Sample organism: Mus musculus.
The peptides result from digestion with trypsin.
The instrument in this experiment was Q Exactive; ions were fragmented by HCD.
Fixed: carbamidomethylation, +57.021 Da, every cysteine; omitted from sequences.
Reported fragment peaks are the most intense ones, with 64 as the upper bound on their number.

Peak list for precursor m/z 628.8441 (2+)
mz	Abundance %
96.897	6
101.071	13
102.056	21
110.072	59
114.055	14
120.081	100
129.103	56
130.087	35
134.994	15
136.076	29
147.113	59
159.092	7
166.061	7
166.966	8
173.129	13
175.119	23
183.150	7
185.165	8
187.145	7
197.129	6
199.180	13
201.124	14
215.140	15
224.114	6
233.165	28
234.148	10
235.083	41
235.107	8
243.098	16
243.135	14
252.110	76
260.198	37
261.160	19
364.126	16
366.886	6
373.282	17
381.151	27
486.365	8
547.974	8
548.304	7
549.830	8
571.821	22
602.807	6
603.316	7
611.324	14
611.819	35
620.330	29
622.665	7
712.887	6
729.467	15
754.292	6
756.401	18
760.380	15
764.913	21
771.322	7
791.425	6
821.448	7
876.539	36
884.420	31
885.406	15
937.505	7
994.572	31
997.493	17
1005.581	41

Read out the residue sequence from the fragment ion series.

The precursor's neutral mass is 1255.674 Da, given m/z 628.8441 and charge 2+.

y ladder (C-terminus first), start = water + proton (19.018):
y1 147.113: +128.095 = K
y2 260.198: +113.085 = L/I
y3 373.282: +113.084 = L/I
y4 486.365: +113.083 = L/I
y6 729.467: +243.102 = a gap that may be D + K, or D + Q, or E + N, or G + W (this step gives no order)
y7 876.539: +147.072 = F
y8 1005.581: +129.042 = E
Taking the last y ion from MH+ leaves 251.10 = a gap that may be H + N (this step gives no order)

b series read N-terminus first; origin at a proton (1.007):
b2 252.110: +251.103 = a gap that may be H + N (this step gives no order)
b3 381.151: +129.041 = E
b ion 771.322: +390.171 = an open gap
b ion 997.493: +226.171 = maybe L/I + L/I
Delta mass, final b ion to full peptide (MH+ minus water): 241.18 = a gap that may be K + L/I (this step gives no order)

Partial sequence: <251.103>EF<243.102>LLLK. L stands for leucine or isoleucine, which have the same mass.

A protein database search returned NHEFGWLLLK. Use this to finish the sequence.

251.103 Da is NH, whose residues add up to 251.102.
243.102 Da is GW, whose residues add up to 243.101.
The peptide's calculated mass is 1255.671 Da.

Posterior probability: 99%
Annotation: 120.081 is immonium F, 252.110 is b2, 110.072 is immonium H, 147.113 is y1, 129.103 is y1-H2O, 235.083 is b2-NH3, 1005.581 is y8, 260.198 is y2, 876.539 is y7, 130.087 is y1-NH3, 620.330 is prec-NH3++, 381.151 is b3, 571.821 is y9++, 102.056 is immonium E, 373.282 is y3, 997.493 is b8, 364.126 is b3-NH3, 729.467 is y6, 486.365 is y4, 159.092 is immonium W, 771.322 is b6, 754.292 is b6-NH3, 224.114 is a2